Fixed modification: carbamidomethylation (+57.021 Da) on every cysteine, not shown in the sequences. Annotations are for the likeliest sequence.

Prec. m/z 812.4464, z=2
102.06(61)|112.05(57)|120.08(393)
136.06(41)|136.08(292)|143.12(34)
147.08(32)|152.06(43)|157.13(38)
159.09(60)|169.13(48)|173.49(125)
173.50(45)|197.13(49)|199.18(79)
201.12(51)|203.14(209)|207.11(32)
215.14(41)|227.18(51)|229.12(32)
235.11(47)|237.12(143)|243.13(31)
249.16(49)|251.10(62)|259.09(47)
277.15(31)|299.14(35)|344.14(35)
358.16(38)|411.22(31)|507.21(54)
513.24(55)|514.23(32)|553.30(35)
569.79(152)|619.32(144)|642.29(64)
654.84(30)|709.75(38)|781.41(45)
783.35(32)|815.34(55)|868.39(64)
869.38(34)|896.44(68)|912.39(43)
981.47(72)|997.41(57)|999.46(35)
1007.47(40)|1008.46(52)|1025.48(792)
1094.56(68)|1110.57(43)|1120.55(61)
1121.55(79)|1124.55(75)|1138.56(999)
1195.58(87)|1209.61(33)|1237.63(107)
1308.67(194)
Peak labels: 203.14 [y2 +IA], 781.41 [b7], 896.44 [b8 +D], 1025.48 [b9 +E], 1138.56 [b10 +L], 1237.63 [b11 +V], 1308.67 [b12 +A], 1007.47 [b9-H2O], 1008.46 [b9-NH3], 1120.55 [b10-H2O], 1121.55 [b10-NH3], 1110.57 [a10], 199.18 [int(II-CO)], 215.14 [int(EL-CO)], 227.18 [int(II)], 243.13 [int(EL)], 358.16 [int(DEL)], 553.30 [int(PIVNE)], 102.06 [Imm-E]
Best hit: LPIVNEDDELVAIIA (prob. 0.98)
Mods: none; Formula: C73H122N16O25; Calculated monoisotopic mass: 1622.8767 Da; Precursor mass error: +0.9 ppm; Intensity explained: 50%; Protein: Inosine-5'-monophosphate dehydrogenase 2 (IMPDH2, P12268); Residues: 209-223; Protein's organism: Homo sapiens; Neutral mass: 1622.878 Da; Order taken from the database: L1-D7, I14-A15

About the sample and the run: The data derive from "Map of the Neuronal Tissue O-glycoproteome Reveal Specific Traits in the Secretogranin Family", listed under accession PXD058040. Source organism: Homo sapiens. The sample: strain: SH-SY5Y; material: conditioned culture medium (secretome); genotype: wild type; medium: serum-free RPMI. The peptides come from proteins digested with trypsin. Peptides were fragmented with HCD and the spectra were recorded on Orbitrap Fusion.